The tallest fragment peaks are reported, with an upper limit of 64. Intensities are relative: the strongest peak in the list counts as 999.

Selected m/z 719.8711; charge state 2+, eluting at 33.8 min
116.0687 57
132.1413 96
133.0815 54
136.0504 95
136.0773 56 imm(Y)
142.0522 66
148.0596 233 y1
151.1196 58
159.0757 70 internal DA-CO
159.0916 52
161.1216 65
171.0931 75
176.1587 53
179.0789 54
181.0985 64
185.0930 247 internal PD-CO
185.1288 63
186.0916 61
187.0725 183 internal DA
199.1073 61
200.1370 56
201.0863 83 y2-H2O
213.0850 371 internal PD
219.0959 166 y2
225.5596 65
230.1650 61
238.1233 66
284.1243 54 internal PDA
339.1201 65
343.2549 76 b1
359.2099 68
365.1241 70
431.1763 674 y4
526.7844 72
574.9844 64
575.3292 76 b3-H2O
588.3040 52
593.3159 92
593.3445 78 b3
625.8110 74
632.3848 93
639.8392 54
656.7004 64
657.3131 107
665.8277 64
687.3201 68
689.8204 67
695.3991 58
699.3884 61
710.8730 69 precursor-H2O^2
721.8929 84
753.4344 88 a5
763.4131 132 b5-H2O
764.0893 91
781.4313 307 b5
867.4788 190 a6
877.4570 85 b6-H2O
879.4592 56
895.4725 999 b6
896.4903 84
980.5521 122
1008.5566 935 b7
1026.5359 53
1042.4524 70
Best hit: [TMT6plex]-IYSTSNIPDAE
Probability: 0.90
Other contenders: none found
Modified residues: a TMT 6/10/11-plex tag on the N-terminus | Elemental formula: C60[13C]4H100N13[15N]O23 | Cleavages seen: 7 of 10 | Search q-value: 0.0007 | Precursor neutral mass: 1437.728 Da

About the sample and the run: Recorded for this sample: organism: Haematococcus pluvialis; material: extracellular vesicles from culture medium; treatment: high light (350 µmol/m2/s) and sodium acetate (45 mM) stress; extract: exosome protein extraction kit, tryptic peptides; method: TMT labelling, HPLC fractionation, LC-MS/MS. The protease here was trypsin.